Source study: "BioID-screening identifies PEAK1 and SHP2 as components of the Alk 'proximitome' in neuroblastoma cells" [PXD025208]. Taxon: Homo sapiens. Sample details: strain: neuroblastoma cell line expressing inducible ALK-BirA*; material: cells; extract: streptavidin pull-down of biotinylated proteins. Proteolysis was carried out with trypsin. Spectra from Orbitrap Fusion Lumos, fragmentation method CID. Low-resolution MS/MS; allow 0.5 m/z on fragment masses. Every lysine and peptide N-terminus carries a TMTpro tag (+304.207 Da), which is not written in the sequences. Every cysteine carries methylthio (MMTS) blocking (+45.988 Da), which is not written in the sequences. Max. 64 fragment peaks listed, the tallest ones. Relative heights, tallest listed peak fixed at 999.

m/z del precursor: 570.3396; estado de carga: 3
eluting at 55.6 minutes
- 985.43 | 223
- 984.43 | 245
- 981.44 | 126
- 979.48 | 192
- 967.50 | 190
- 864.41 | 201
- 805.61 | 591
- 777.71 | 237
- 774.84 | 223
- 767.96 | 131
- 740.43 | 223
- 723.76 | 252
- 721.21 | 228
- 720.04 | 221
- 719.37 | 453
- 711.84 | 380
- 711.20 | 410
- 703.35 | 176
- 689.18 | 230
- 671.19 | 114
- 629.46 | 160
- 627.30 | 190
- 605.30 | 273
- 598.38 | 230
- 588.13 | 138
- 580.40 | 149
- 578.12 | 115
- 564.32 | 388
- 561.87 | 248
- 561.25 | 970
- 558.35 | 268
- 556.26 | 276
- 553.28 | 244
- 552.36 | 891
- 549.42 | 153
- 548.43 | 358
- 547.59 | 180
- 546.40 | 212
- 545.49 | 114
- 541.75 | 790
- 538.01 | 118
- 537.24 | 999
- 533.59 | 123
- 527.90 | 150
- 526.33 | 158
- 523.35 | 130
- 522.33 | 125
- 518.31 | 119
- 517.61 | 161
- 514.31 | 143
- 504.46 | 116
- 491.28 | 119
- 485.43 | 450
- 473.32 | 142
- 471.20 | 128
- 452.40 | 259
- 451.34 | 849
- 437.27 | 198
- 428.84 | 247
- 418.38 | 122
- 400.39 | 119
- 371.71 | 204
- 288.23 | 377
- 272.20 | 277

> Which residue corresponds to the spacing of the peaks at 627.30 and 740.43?
A difference of 113.13 is observed; it matches leucine or isoleucine (L/I), residue mass 113.08.

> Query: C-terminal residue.
Arginine, symbol R.

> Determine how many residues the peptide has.
The peptide has 14 residues.

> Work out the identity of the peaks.
y2 = 272.20, y4 = 514.31, y5 = 627.30, y6 = 740.43, y9 = 967.50, b4 = 605.30, b5++ = 371.71, b6++ = 400.39, b7++ = 428.84, b8++ = 485.43, b9++ = 541.75, b10++ = 598.38, b12++ = 719.37, b13++ = 767.96, prec-H2O+++ = 564.32

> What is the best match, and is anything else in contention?
* GSGVHGGLIILEPR | almost certain

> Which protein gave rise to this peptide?
Liprin-beta-2 (PPFIBP2, Q8ND30), residues 741 to 754.